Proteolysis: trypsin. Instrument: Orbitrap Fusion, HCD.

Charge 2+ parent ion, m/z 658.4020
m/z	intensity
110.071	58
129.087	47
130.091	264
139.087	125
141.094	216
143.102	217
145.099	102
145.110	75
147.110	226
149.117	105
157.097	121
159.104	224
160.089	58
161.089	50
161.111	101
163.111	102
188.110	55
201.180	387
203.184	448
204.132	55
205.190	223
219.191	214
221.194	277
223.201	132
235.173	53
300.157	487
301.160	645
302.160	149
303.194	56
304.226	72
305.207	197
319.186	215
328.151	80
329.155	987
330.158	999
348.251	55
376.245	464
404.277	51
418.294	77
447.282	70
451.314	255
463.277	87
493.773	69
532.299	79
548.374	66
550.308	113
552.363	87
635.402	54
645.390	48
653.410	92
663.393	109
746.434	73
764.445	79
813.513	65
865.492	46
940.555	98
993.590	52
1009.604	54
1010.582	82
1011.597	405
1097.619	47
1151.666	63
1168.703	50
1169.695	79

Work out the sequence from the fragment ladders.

The precursor appears at m/z 658.4020 with charge 2+; its neutral mass is 1314.789 Da.

The y ladder begins at 19.018 (water plus a proton) and is read from the C-terminus:
y1 451.314: +432.296 = K(+304.21)
y2 552.363: +101.049 = T
y3 653.410: +101.047 = T
y? 940.555: +287.145 = a gap that fits M + R, or T + W (order open)
Remaining mass between the last y ion and MH+: 375.24 = A with the terminal +304.21

b ladder, starting at 1.007 for a proton, read from the N-terminus:
b1 376.245: +375.238 = A with the terminal +304.21
b2 463.277: +87.032 = S
b3 550.308: +87.031 = S
b4 663.393: +113.085 = L/I
b5 764.445: +101.052 = T
b6 865.492: +101.047 = T
From the last b ion to the whole peptide (MH+, less water): 432.29 = K(+304.21)

The matched peptide is [+304.2054]-ASSLTTK[+304.2054], calculated mass 1314.797 Da. These steps cannot tell L from I.

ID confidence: 99%
Labelled peaks: {"b1": 376.245, "y1": 451.314, "whole tag": 305.207, "b3": 550.308, "b4": 663.393, "y6": 940.555, "y3": 653.410, "y2": 552.363, "b2": 463.277, "b3-H2O": 532.299, "b5": 764.445, "b5-H2O": 746.434, "a1": 348.251, "y3-H2O": 635.402, "b4-H2O": 645.390, "b6": 865.492}